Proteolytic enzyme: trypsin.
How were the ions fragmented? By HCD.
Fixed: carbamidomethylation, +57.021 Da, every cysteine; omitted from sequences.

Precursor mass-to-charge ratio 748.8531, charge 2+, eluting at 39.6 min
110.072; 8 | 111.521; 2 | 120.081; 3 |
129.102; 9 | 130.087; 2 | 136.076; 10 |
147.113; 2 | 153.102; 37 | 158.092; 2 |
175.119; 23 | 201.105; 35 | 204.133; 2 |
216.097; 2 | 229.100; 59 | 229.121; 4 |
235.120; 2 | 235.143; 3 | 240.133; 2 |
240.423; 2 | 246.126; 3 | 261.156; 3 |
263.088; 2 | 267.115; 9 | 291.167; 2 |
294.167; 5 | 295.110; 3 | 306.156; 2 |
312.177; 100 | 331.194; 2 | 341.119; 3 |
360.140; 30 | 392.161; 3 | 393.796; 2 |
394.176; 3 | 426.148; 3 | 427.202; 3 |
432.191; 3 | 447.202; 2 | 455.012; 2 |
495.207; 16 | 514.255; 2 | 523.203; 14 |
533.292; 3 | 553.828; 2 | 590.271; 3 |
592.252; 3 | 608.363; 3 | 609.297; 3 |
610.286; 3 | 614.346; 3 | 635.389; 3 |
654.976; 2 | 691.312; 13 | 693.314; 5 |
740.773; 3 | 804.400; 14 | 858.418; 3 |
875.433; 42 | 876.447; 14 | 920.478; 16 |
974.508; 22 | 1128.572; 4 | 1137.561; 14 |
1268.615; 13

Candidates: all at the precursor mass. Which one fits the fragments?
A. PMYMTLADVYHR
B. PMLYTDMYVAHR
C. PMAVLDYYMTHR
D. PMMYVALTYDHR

Choice D, PMMYVALTYDHR.

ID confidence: very high
Interpreted peaks: 110.07 -> H immonium; 136.08 -> Y immonium; 158.09 -> y1-NH3; 175.12 -> y1; 201.11 -> a2; 229.10 -> b2; 263.09 -> int MM; 267.12 -> int MY-CO; 294.17 -> y2-H2O; 295.11 -> int MY; 312.18 -> y2; 360.14 -> b3; 394.18 -> int MYV; 426.15 -> int MMY; 427.20 -> y3; 495.21 -> a4; 523.20 -> b4; 590.27 -> y4; 691.31 -> y5; 693.31 -> b6; 804.40 -> y6; 858.42 -> y7-NH3; 875.43 -> y7; 974.51 -> y8; 1137.56 -> y9; 1268.62 -> y10